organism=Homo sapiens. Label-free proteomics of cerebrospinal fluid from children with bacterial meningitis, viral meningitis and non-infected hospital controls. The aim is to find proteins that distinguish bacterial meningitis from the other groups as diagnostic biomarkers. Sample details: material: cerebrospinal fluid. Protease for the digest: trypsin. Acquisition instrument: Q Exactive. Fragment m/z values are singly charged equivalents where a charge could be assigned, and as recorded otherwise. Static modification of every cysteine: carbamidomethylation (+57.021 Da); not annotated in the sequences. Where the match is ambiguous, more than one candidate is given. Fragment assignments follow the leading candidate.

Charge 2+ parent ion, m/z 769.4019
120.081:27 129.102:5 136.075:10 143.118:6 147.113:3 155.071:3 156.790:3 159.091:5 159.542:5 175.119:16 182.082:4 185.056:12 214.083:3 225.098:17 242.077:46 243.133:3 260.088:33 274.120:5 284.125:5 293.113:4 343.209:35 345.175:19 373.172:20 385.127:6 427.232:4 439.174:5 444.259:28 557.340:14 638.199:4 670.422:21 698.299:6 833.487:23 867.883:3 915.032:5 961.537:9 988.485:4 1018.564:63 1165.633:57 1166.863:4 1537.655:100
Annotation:
120.081	F immonium
136.075	Y immonium
175.119	y1+
185.056	b2-H2O+
242.077	b3-H2O+
260.088	b3+
343.209	y3+
345.175	a4+
373.172	b4+
427.232	y4-NH3+
444.259	y4+
557.340	y5+
670.422	y6+
833.487	y7+
961.537	y8+
1018.564	y9+
1165.633	y10+
Assignment: DSGLFGQYLLTPAR
P(correct): 99%
Theoretical neutral mass: 1536.7936 Da
Error: -2.9 ppm
Cleavages seen: 10 of 13
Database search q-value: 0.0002
Order taken from the database: D1-G3, P12-A13